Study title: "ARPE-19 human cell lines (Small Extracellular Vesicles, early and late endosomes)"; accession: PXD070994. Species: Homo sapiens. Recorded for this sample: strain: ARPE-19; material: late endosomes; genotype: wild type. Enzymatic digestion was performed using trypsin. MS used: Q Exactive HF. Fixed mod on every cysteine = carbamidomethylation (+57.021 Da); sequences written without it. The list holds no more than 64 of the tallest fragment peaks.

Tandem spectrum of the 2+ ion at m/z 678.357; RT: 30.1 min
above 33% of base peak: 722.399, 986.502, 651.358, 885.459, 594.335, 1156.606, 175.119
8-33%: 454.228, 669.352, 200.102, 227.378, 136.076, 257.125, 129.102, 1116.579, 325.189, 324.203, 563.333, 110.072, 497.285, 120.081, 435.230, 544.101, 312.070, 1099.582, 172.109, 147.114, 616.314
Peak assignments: 175.119 is y(1) +R | 497.285 is y(5) | 594.335 is y(6) +P | 651.358 is y(7) +G | 722.399 is y(8) +A | 885.459 is y(9) +Y | 986.502 is y(10) +T | 1099.582 is y(11) +L | 1156.606 is y(12) +G | 200.102 is b(2) +QA | 257.125 is b(3) +G | 454.228 is b(5)-NH3 | 616.314 is b(6)-H2O | 172.109 is a(2) | 669.352 is precursor-H2O^2+ | 136.076 is immonium Y
Assignment: QAGLTYAGPPPAGR
Match confidence: 0.99
Other possibilities: n/a
Elemental formula: C60H94N18O18
Calculated mass: 1354.6993 Da
Intensity explained: 74%
Backbone bonds with an ion: 9 of 13
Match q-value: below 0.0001
Protein's organism: Homo sapiens
Measured neutral mass: 1354.699 Da
Order not shown by the fragments: Q1-A2, P10-G13